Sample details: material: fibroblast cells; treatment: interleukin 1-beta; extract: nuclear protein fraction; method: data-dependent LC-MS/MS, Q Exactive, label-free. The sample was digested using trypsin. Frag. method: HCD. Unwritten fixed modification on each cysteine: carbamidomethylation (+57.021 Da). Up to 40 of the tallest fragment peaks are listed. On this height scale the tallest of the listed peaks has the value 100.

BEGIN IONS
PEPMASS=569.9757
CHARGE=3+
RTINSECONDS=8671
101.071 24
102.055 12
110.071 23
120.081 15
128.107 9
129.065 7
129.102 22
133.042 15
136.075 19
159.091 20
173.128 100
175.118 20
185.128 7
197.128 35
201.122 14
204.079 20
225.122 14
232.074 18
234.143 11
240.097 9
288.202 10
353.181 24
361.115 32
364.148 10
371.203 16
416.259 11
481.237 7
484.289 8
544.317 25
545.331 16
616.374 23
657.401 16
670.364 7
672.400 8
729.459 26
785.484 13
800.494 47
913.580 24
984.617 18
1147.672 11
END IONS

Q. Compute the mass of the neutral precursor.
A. The m/z less the proton mass (1.00728), all multiplied by 3, is 1706.905 Da.

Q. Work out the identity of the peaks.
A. y5 = 616.374, y6 = 729.459, y7 = 800.494, y8 = 913.580, y9 = 984.617, y10 = 1147.672, b2 = 201.122, y1-H2O = 129.102, a2 = 173.128, internal-CAE = 361.115, internal-AEY = 364.148, imm E = 102.055, imm C(cam) = 133.042, imm Y = 136.075

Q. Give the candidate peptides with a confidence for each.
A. TVCAEYAIALALREK
Match confidence: 99%
Next best: none

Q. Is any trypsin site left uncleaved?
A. 1 left uncut: after R13.

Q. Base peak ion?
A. That's a2 at m/z 173.128, in other words the first 2 residues (TV), charge 1+, minus CO.